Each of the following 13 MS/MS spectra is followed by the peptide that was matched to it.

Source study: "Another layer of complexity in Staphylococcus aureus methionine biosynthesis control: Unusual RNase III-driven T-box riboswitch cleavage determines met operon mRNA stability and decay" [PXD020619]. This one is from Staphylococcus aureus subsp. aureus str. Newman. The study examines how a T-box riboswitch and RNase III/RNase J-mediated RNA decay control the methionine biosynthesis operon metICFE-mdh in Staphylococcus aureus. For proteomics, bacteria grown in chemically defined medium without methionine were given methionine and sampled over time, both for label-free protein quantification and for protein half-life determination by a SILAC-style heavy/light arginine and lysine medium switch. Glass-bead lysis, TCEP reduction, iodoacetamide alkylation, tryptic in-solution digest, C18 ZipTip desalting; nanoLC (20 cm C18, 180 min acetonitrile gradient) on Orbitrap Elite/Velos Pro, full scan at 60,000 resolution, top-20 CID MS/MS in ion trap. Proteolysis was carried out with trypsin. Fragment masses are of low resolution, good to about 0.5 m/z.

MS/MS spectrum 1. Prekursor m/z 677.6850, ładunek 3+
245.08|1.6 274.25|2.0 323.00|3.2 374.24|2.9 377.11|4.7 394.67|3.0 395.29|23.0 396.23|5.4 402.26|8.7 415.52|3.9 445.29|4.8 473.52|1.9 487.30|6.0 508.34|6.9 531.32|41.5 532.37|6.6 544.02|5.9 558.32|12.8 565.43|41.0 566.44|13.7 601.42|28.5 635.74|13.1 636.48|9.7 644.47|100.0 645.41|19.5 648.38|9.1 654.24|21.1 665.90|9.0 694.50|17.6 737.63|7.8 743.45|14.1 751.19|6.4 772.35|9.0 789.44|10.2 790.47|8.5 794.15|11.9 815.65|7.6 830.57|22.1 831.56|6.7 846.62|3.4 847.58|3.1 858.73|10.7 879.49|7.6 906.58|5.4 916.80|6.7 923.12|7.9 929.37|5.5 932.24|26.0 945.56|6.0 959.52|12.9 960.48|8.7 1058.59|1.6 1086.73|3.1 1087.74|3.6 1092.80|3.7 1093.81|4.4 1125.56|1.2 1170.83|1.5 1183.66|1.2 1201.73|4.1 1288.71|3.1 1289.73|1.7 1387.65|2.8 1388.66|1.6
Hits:
1) APFEIKDGDLDSVIEQVR, 0.99
Mods: none
Calculated monoisotopic mass: 2030.0320 Da
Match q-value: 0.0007
Protein match: Putative phosphoesterase NWMN_0885 (NWMN_0885, A6QFM5)
Residues whose order the peaks leave open: K6-D9, V17-R18
Peak identities:
274.25	y_2 +VR
402.26	y_3 +Q
531.32	y_4 +E
644.47	y_5 +I
743.45	y_6 +V
830.57	y_7 +S
945.56	y_8 +D
1058.59	y_9 +L
737.63	y_13++
794.15	y_14++ +I
858.73	y_15++ +E
932.24	y_16++ +F
654.24	y_17+++ +P
445.29	b_4
558.32	b_5 +I
487.30	b_9++
544.02	b_10++ +L
1201.73	b_11 +D
601.42	b_11++
1288.71	b_12 +S
1387.65	b_13 +V
694.50	b_13++
751.19	b_14++ +I
815.65	b_15++ +E
879.49	b_16++ +Q
923.12	y_16-H2O++
635.74	b_12-H2O++
532.37	y_4 M+1
645.41	y_5 M+1
831.56	y_7 M+1
1289.73	b_12 M+1
1388.66	b_13 M+1

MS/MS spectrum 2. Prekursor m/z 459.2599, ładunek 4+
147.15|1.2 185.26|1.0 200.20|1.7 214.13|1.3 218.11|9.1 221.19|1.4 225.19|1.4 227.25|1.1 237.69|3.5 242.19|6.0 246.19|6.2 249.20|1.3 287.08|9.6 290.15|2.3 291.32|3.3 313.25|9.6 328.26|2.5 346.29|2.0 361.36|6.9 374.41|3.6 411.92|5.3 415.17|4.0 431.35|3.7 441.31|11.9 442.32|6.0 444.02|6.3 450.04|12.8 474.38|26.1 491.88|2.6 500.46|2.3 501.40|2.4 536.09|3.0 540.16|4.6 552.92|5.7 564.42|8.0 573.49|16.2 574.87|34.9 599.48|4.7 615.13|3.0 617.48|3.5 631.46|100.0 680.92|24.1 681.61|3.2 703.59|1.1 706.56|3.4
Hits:
1) DTSLRVPHGAGGIVLDVK, 0.90
Mods: none
Calculated monoisotopic mass: 1833.0108 Da
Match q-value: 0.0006
Protein match: DNA-directed RNA polymerase subunit beta (rpoB, A6QEJ4)
Residues whose order the peaks leave open: D1-G12, D16-K18
Peak identities:
361.36	y_3 +DVK
474.38	y_4 +L
573.49	y_5 +V
574.87	b_12++
680.92	b_14++ +IV
631.46	y_13++ or b_13++

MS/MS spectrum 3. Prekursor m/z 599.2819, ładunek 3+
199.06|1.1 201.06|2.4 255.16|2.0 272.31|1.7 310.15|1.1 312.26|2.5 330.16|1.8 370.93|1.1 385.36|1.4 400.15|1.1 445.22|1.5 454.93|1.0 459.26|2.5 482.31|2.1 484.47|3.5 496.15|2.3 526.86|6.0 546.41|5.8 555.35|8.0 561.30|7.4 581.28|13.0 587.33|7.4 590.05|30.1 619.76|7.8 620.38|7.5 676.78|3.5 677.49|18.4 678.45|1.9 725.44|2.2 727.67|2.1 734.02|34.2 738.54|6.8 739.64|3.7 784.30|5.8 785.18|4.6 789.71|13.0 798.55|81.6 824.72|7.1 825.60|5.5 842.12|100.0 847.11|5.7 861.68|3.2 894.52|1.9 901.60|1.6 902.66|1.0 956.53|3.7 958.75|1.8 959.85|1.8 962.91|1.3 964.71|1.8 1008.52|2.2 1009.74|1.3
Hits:
1) ISELDFKENEC[Carbamidomethyl]HFK, 0.99
Mods: carbamidomethylation on C11
Calculated monoisotopic mass: 1794.8247 Da
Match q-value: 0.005
Protein match: tRNA pseudouridine synthase B (truB, A6QGH0)
Residues whose order the peaks leave open: K7-K14
Peak identities:
546.41	y_8++
619.76	y_9++ +F
677.49	y_10++ +D
734.02	y_11++ +L
798.55	y_12++ +E
842.12	y_13++ +S
201.06	b_2 +IS
312.26	b_3-H2O
789.71	y_12-H2O++ or y_12-NH3++

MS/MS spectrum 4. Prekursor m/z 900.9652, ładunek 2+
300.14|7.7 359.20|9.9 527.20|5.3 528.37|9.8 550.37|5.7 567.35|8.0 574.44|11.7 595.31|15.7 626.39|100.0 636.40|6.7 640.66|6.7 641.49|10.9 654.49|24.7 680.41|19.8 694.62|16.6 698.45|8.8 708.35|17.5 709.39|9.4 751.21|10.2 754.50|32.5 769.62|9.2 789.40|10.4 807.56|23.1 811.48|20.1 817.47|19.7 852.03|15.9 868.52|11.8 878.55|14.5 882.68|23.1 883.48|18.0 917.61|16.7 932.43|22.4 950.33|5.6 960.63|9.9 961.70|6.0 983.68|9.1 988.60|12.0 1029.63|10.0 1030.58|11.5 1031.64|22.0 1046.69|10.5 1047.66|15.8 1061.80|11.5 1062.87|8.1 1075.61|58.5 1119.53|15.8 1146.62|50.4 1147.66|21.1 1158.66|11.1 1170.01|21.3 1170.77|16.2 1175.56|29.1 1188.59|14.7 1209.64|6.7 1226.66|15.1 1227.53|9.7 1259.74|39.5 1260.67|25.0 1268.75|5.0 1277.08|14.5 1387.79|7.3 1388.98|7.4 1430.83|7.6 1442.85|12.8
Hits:
1) EQLNQLSAYQPGLSPR, 0.99
Mods: none
Calculated monoisotopic mass: 1799.9166 Da
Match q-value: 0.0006
Protein match: Histidinol-phosphate aminotransferase (hisC, A6QF32)
Residues whose order the peaks leave open: E1-L3, N4-Q5, P11-L13, S14-R16
Peak identities:
359.20	y_3 +SPR
626.39	y_6 +PGL
754.50	y_7 +Q
917.61	y_8 +Y
988.60	y_9 +A
1075.61	y_10 +S
1188.59	y_11 +L
1430.83	y_13 +NQ
1047.66	b_9
1175.56	b_10 +Q
1442.85	b_13 +PGL
595.31	b_5-H2O
708.35	b_6-H2O
1029.63	b_9-H2O
1030.58	b_9-NH3
1158.66	b_10-NH3
698.45	a_6

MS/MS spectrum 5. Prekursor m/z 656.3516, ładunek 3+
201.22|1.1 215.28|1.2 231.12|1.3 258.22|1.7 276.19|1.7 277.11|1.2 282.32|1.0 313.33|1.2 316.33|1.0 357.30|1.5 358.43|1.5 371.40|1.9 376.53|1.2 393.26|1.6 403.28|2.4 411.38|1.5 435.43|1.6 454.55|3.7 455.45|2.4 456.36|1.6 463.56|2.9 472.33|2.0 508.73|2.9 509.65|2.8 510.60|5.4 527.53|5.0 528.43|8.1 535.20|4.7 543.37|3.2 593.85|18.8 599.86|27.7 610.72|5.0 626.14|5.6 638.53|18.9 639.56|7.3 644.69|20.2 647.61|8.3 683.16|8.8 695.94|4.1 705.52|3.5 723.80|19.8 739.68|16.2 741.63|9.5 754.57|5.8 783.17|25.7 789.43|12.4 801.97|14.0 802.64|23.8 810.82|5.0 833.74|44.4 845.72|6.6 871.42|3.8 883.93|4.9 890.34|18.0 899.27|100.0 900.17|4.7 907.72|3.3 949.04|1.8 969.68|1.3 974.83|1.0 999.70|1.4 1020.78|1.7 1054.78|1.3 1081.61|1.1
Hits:
1) AVMTSLNAYFKPEILNR, 0.99
Mods: none
Calculated monoisotopic mass: 1966.0346 Da
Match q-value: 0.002
Protein match: Chaperone protein ClpB (clpB, A0A0H3KFD1)
Residues whose order the peaks leave open: A1-V2, A8-Y9, F10-K11, P12-R17
Peak identities:
741.63	y_6
508.73	y_8++ +FK
626.14	y_10++ +AY
683.16	y_11++ +N
739.68	y_12++ +L
783.17	y_13++ +S
833.74	y_14++ +T
899.27	y_15++ +M
599.86	y_15+++
403.28	b_4
593.85	y_15-H2O+++
890.34	y_15-H2O++ or y_15-NH3++

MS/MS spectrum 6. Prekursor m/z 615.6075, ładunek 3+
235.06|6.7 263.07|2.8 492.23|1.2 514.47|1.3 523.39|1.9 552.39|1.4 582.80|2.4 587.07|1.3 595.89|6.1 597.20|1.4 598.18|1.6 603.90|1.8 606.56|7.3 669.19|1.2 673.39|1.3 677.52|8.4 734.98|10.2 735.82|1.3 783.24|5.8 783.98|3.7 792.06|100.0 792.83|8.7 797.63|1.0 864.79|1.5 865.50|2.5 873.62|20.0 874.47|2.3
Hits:
1) VYNDYSIEEHNGNYK, 0.90
Mods: none
Calculated monoisotopic mass: 1843.8013 Da
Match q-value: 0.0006
Protein match: Uncharacterized lipoprotein SAV2368 (SAV2368, Q99RQ9)
Residues whose order the peaks leave open: S6-K15
Peak identities:
595.89	y_10++
677.52	y_11++ +Y
734.98	y_12++ +D
792.06	y_13++ +N
873.62	y_14++ +Y
582.80	y_14+++
263.07	b_2 +VY
235.06	a_2

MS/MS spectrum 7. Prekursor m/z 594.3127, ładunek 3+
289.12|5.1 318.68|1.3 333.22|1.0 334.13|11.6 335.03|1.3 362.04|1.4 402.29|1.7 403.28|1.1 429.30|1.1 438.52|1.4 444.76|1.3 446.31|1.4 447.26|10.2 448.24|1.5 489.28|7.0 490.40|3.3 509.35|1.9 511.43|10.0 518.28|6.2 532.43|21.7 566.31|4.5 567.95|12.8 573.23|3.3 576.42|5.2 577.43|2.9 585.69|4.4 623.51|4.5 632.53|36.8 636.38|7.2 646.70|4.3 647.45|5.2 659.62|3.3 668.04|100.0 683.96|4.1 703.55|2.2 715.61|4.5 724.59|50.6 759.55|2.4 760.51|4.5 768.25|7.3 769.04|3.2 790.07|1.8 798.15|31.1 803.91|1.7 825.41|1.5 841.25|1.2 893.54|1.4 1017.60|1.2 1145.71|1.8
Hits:
1) DAFLAELKEQFSQVR, 0.99
Mods: none
Calculated monoisotopic mass: 1779.9155 Da
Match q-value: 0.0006
Protein match: Putative aldehyde dehydrogenase (SAV2122, Q99SD6)
Residues whose order the peaks leave open: D1-A2, K8-E9, S12-R15
Peak identities:
489.28	y_4
636.38	y_5 +F
511.43	y_8++ +KEQ
567.95	y_9++ +L
632.53	y_10++ +E
668.04	y_11++ +A
724.59	y_12++ +L
798.15	y_13++ +F
532.43	y_13+++
334.13	b_3 +DAF
518.28	b_5 +LA
760.51	b_7 +EL
1017.60	b_9 +KE
573.23	b_10++ +Q
623.51	y_10-H2O++
715.61	y_12-H2O++
447.26	b_4 or y_7++

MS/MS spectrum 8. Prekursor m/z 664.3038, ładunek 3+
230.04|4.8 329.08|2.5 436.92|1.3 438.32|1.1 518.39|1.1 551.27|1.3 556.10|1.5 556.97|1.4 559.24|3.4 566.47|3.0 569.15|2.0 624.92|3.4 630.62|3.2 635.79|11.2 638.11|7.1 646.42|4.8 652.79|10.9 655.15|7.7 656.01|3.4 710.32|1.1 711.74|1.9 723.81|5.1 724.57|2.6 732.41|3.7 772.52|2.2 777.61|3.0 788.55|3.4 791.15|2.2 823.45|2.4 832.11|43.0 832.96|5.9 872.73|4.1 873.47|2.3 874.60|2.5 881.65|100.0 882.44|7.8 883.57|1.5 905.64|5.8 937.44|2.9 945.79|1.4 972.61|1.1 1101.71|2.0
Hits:
1) TQVSEWERDQYMKQY, 0.99
Mods: none
Calculated monoisotopic mass: 1989.8891 Da
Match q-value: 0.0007
Residues whose order the peaks leave open: T1-Q2, W6-Q10, K13-Q14
Peak identities:
569.15	y_4
732.41	y_5 +Y
723.81	y_10++
788.55	y_11++ +E
832.11	y_12++ +S
881.65	y_13++ +V
230.04	b_2 +TQ
329.08	b_3 +V
777.61	b_12++
905.64	b_14++ +KQ

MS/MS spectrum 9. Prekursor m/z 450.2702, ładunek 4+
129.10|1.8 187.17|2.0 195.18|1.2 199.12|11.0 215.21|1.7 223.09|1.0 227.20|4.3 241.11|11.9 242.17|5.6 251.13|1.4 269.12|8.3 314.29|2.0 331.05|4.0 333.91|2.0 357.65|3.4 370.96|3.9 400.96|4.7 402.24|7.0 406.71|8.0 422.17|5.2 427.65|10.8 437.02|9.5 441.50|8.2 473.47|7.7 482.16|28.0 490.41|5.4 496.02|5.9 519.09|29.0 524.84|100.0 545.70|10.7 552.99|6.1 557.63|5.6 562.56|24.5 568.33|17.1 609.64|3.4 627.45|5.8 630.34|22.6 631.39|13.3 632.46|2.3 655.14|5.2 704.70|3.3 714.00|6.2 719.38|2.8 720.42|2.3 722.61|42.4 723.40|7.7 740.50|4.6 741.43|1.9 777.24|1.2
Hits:
1) LIKPELNHLIHELTK, 0.99
Mods: none
Calculated monoisotopic mass: 1797.0513 Da
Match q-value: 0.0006
Protein match: Molybdenum cofactor biosynthesis protein B (moaB, P65406)
Residues whose order the peaks leave open: P4-E5, L13-K15
Peak identities:
490.41	y_4
627.45	y_5 +H
314.29	y_5++
740.50	y_6 +I
427.65	y_7++ +L
496.02	y_8++ +H
552.99	y_9++ +N
609.64	y_10++ +L
406.71	y_10+++
722.61	y_12++ +PE
482.16	y_12+++
524.84	y_13+++ +K
562.56	y_14+++ +I
227.20	b_2 +LI
473.47	b_8++
655.14	b_11++ +LIH
437.02	b_11+++
719.38	b_12++ +E
199.12	a_2
741.43	y_6 M+1

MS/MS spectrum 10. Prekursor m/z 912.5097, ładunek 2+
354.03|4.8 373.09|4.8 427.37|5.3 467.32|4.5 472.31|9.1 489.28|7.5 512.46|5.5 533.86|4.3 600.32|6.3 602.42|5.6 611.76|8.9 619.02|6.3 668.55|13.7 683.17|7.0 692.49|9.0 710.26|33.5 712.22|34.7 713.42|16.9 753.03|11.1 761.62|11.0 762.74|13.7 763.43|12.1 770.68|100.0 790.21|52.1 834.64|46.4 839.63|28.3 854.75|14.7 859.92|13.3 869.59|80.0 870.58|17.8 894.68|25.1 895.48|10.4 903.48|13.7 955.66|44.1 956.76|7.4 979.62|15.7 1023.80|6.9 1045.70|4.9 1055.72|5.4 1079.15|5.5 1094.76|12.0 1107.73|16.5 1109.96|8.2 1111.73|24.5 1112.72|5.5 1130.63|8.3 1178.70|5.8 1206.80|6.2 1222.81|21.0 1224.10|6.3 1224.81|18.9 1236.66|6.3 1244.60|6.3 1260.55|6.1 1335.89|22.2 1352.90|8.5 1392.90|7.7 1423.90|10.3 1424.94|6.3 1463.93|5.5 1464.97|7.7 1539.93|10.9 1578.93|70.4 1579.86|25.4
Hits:
1) VGPFAQLRPGAQLGADVK, 0.99
Mods: none
Calculated monoisotopic mass: 1823.0054 Da
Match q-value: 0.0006
Protein match: Bifunctional protein GlmU (glmU, Q99WA4)
Residues whose order the peaks leave open: V1-G2, P3-F4, P9-G10
Peak identities:
489.28	y_5
602.42	y_6 +L
955.66	y_10
1111.73	y_11 +R
1224.81	y_12 +L
1352.90	y_13 +Q
1423.90	y_14 +A
712.22	y_14++
834.64	y_16++ +PF
472.31	b_5
600.32	b_6 +Q
869.59	b_8 +LR
1023.80	b_10 +PG
512.46	b_10++
1094.76	b_11 +A
1222.81	b_12 +Q
1335.89	b_13 +L
1392.90	b_14 +G
1463.93	b_15 +A
1578.93	b_16 +D
790.21	b_16++
839.63	b_17++ +V
1206.80	y_12-H2O
903.48	precursor-H2O++
870.58	b_8 M+1
956.76	y_10 M+1
1112.72	y_11 M+1
1424.94	y_14 M+1
1579.86	b_16 M+1

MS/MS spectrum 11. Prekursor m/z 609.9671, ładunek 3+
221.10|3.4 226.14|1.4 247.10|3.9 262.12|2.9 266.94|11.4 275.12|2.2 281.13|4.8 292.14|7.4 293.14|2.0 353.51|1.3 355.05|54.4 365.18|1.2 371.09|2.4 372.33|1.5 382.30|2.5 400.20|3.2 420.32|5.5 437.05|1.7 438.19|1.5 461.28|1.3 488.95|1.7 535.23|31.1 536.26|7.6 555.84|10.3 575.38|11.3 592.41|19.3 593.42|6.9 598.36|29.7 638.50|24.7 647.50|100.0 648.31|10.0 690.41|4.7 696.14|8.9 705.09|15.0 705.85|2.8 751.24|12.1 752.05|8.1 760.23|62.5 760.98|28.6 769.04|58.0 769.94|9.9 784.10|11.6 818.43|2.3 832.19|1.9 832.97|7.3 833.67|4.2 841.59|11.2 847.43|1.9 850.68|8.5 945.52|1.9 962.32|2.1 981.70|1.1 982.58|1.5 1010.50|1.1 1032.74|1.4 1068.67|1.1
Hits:
1) YKQDPQSYKDNAKDK, 0.99
Mods: none
Calculated monoisotopic mass: 1826.8799 Da
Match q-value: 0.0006
Protein match: Uncharacterized protein (NWMN_1645, A0A0H3K8U0)
Residues whose order the peaks leave open: Y1-K2, P5-Q6, N11-K13
Peak identities:
262.12	y_2 +DK
575.38	y_5 +NAK
690.41	y_6 +D
818.43	y_7 +K
647.50	y_11++
705.09	y_12++ +D
769.04	y_13++ +Q
292.14	b_2 +YK
420.32	b_3 +Q
535.23	b_4 +D
760.23	b_6 +PQ
847.43	b_7 +S
1010.50	b_8 +Y
784.10	b_13++
841.59	b_14++ +D
638.50	y_11-H2O++
275.12	b_2-NH3
696.14	y_12-H2O++ or y_12-NH3++
536.26	b_4 M+1

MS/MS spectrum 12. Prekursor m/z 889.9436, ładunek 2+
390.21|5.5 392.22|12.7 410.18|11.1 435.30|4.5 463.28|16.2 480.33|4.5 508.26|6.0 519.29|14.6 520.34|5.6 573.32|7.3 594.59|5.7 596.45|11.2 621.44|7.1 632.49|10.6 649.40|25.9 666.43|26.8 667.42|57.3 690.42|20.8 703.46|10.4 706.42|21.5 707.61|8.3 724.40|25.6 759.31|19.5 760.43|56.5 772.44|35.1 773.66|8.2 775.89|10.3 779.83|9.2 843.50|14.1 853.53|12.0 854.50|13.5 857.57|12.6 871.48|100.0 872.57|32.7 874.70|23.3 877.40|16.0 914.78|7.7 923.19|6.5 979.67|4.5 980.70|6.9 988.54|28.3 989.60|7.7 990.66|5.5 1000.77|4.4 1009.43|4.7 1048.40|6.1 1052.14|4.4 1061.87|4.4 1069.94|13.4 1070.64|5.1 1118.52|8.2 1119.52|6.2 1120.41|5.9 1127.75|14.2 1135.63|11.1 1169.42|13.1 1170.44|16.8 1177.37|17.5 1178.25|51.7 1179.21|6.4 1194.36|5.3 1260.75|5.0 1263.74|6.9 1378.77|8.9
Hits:
1) LSSIDQFEQVIEENK, 0.90
Mods: none
Calculated monoisotopic mass: 1777.8734 Da
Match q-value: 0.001
Protein match: Uncharacterized protein (NWMN_0710, A0A0H3K7K9)
Residues whose order the peaks leave open: L1-I4, E8-Q9, V10-I11, E13-K15
Peak identities:
390.21	y_3 +ENK
519.29	y_4 +E
988.54	y_8
1135.63	y_9 +F
1263.74	y_10 +Q
1378.77	y_11 +D
1048.40	b_9
1260.75	b_11 +VI
1118.52	y_9-NH3
632.49	y_5 or y_10++
520.34	y_4 M+1
989.60	y_8 M+1

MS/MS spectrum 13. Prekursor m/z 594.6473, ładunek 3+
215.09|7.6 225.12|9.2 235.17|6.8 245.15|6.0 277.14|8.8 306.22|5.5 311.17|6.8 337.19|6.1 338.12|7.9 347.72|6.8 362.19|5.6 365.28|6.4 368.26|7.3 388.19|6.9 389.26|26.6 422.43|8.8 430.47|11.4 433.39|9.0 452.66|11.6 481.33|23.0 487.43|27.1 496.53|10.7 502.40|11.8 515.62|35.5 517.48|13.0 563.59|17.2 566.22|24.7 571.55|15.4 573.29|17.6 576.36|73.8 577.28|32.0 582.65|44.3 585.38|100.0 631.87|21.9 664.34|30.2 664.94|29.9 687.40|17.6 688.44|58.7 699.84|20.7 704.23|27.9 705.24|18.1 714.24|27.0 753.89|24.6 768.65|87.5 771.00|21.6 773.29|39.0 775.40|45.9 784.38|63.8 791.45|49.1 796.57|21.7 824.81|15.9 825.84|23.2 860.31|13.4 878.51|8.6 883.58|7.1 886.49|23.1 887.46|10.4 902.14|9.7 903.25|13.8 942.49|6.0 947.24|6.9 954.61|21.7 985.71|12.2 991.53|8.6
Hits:
1) ITYGGDLASIDSSLLTR, 0.90
Mods: none
Calculated monoisotopic mass: 1780.9207 Da
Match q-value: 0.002
Protein match: D-3-phosphoglycerate dehydrogenase (serA, A0A0H3KDB7)
Residues whose order the peaks leave open: I1-T2, Y3-S9, I10-S13, T16-R17
Peak identities:
389.26	y_3 +LTR
502.40	y_4 +L
452.66	y_8++
784.38	y_15++
215.09	b_2 +IT
878.51	b_9
753.89	b_15++
631.87	b_13-H2O++
688.44	b_14-H2O++
487.43	b_10-H2O++ or y_9-H2O++
496.53	y_9++ or b_10++
791.45	y_7 or b_8
991.53	y_9 or b_10